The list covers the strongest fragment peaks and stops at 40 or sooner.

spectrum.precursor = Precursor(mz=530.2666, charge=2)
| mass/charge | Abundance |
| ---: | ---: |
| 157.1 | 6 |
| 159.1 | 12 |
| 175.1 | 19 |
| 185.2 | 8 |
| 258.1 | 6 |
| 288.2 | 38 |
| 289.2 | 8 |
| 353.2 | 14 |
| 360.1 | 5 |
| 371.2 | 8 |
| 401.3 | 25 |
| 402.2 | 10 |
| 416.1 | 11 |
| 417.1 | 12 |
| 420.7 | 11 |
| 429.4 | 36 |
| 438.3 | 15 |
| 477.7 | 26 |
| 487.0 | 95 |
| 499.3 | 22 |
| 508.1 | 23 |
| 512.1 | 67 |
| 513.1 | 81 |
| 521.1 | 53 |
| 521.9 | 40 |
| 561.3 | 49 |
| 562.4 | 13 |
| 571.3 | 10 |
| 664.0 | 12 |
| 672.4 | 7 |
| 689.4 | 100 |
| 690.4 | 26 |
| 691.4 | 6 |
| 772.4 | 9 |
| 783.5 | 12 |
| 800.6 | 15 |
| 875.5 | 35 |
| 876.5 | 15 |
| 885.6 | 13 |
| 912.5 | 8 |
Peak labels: 175.1 [y1 +R] | 288.2 [y2 +L] | 401.3 [y3 +I] | 561.3 [y4 +C(cam)] | 689.4 [y5 +Q] | 875.5 [y6 +E(cam)] | 438.3 [y6²⁺] | 487.0 [y7²⁺ +P] | 185.2 [b2 +SP] | 371.2 [b3 +E(cam)] | 499.3 [b4 +Q] | 772.4 [b6 +C(cam)I] | 885.6 [b7 +L] | 672.4 [y5-NH3] | 429.4 [y6-H2O²⁺] | 353.2 [b3-H2O] | 521.1 [prec-H2O²⁺] | 562.4 [y4 13C] | 690.4 [y5 13C] | 876.5 [y6 13C]
Top candidate: SPE(cam)QC(cam)ILR
Est. probability: 90%
Competing matches: none
Mods: carbamidomethylation on E3 and carbamidomethylation on C5
Molecular formula: C43H74N14O15S
Error: +0.7 ppm
Intensity explained: 61%
Bond coverage: 7 of 7
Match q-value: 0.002
Source protein: SWI/SNF complex subunit SWI3 (SWI3, P32591)
Location: 557-564
Species: Saccharomyces cerevisiae
Precursor neutral mass: 1058.519 Da
Order not shown by the fragments: none

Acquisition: Sample species: Saccharomyces cerevisiae. Sample details: material: Snf2-GFP affinity purification; extract: GFP nanobody pull-down, in-gel trypsin digest. The digesting enzyme was trypsin. Data were collected on Orbitrap Fusion. Fragment m/z values are accurate only to about 0.5.